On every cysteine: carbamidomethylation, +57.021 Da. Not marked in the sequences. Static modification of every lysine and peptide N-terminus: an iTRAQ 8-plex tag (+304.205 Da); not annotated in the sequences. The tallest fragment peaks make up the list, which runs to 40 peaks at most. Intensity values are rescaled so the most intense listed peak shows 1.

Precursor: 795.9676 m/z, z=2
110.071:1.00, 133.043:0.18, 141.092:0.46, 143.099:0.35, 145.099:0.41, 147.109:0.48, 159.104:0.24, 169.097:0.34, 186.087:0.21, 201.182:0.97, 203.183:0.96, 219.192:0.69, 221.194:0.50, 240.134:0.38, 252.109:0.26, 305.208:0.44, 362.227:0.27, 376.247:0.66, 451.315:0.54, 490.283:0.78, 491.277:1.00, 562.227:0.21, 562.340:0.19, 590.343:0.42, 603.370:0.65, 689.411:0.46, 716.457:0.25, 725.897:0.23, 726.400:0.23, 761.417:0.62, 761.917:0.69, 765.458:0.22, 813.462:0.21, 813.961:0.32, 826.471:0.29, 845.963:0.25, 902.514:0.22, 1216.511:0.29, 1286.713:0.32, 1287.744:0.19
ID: ADVVHWQK
Confidence in the match: almost certain, 99%
Modifications: only the fixed ones | Monoisotopic mass: 1589.9139 Da | Precursor mass error: +4.2 ppm | Share of listed intensity explained: 28% | Bonds covered: 6 of 7 | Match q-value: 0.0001 | Measured neutral mass: 1589.921 Da
Identified fragments: imm H (110.071), b1+ (376.247), y1+ (451.315), b2+ (491.277), b3+ (590.343), b4+ (689.411), y3+ (765.458), b5+ (826.471), y4+ (902.514)

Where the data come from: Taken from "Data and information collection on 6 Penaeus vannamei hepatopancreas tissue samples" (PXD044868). This sample is of Penaeus vannamei origin. Conditions of this sample: material: hepatopancreas; treatment: white spot syndrome virus infection; time: 12 h post infection. The sample was digested using trypsin. The measurements were made on Q Exactive HF.